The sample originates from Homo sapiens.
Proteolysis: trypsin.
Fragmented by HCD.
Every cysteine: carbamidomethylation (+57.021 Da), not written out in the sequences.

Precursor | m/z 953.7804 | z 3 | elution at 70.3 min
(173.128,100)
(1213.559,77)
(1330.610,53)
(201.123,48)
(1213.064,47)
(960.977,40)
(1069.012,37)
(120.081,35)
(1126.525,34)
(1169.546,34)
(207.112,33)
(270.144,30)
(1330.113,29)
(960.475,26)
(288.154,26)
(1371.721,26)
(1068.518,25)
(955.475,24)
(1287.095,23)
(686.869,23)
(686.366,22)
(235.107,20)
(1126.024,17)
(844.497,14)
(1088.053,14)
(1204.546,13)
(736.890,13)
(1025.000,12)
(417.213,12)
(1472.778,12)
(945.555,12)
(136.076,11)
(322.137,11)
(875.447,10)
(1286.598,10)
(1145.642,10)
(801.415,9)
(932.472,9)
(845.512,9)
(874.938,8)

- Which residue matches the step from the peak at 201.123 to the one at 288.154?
  For a gap of 87.031, the match is serine (S), with residue mass 87.032.

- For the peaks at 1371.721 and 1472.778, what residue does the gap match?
  The gap comes to 101.057. The residue that fits is threonine (T), residue mass 101.048.

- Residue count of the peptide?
  26 amino acid residues.

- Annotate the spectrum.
  844.497 = y7+, 945.555 = y8+, 1145.642 = y10+, 1371.721 = y12+, 686.366 = y12++, 1472.778 = y13+, 736.890 = y13++, 801.415 = y14++, 874.938 = y15++, 960.475 = y17++, 1025.000 = y18++, 1068.518 = y19++, 1126.024 = y20++, 1169.546 = y21++, 1213.064 = y22++, 1286.598 = y23++, 1330.113 = y24++, 201.123 = b2+, 288.154 = b3+, 1204.546 = y22-NH3++, 270.144 = b3-H2O+, 417.213 = b4-H2O+, 173.128 = a2+, 207.112 = int(SF-CO), 235.107 = int(SF), 120.081 = immonium F, 686.869 = y12++ iso1, 875.447 = y15++ iso1, 960.977 = y17++ iso1, 1069.012 = y19++ iso1, 1126.525 = y20++ iso1, 1213.559 = y22++ iso1, 1287.095 = y23++ iso1, 1330.610 = y24++ iso1

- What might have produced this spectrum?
  1. SLSFSSDSEGNFETPEAETPIRSPFK - confident

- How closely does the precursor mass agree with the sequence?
  The calculated m/z is 953.7822, so the error is -1.8 ppm.

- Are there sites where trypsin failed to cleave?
  missed=1; after R22.

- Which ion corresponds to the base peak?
  For m/z 173.128, the assignment is a2+: the first 2 residues (SL), charge 1+, minus CO.

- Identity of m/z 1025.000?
  m/z 1025.000 is y18++: the last 18 residues (EGNFETPEAETPIRSPFK), charge 2+.